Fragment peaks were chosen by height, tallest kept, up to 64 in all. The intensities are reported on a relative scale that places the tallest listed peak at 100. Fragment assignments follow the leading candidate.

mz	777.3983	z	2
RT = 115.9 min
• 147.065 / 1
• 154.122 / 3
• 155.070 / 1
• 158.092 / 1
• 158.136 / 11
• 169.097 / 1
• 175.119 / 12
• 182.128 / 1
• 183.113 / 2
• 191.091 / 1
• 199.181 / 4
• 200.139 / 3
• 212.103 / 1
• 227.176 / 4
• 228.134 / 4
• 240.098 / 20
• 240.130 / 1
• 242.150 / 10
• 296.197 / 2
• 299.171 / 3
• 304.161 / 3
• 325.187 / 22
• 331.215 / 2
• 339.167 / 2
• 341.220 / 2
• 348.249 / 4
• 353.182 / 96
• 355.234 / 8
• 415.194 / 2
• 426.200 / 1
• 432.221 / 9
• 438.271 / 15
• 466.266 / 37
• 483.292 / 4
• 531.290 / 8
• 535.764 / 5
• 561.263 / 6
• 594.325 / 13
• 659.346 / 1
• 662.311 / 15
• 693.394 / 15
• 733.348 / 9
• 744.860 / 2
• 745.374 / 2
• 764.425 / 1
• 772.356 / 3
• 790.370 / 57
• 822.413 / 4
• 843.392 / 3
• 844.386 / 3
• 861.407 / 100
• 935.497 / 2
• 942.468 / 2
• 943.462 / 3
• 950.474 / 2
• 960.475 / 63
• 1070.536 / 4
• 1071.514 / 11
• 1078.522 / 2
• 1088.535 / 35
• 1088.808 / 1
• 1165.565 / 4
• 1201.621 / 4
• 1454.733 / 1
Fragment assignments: 175.119 [y1], 304.161 [y2], 432.221 [y3], 561.263 [y4], 662.311 [y5], 733.348 [y6], 790.370 [y7], 861.407 [y8], 960.475 [y9], 1088.535 [y10], 1201.621 [y11], 240.098 [b2], 353.182 [b3], 466.266 [b4], 594.325 [b5], 693.394 [b6], 764.425 [b7], 158.092 [y1-NH3], 415.194 [y3-NH3], 772.356 [y7-H2O], 843.392 [y8-H2O], 844.386 [y8-NH3], 942.468 [y9-H2O], 1071.514 [y10-NH3], 535.764 [y10-H2O^2], 212.103 [a2], 325.187 [a3], 438.271 [a4], 199.181 [int(LL-CO)], 200.139 [int(QV-CO)], 227.176 [int(LL)], 228.134 [int(QV)], 242.150 [int(QL)], 299.171 [int(QVA)], 341.220 [int(LQV)], 355.234 [int(QLL)], 483.292 [int(QLLQ)]
Match: [-17.0265]-QQLLQVAGATEQER
Estimated probability: 99%
Mods: cyclisation to pyroglutamate on the N-terminus; Molecular formula: C65H108N20O24; Calculated monoisotopic mass: 1552.7845 Da; Precursor error: -1.6 ppm; Share of listed intensity explained: 90%; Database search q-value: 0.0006; Protein: RING-type E3 ubiquitin transferase (CHLRE_02g142286v5, A0A2K3E4D2); Residues: 722-735; Taxon: Chlamydomonas reinhardtii

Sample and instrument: Sample: Chlamydomonas reinhardtii. Sample conditions: material: cells; extract: N-terminal peptides enriched by strong cation exchange; mix: wild type (light label) and metacaspase mutant (heavy label). The peptides come from proteins digested with trypsin. Instrument: Q Exactive HF; fragmentation: HCD.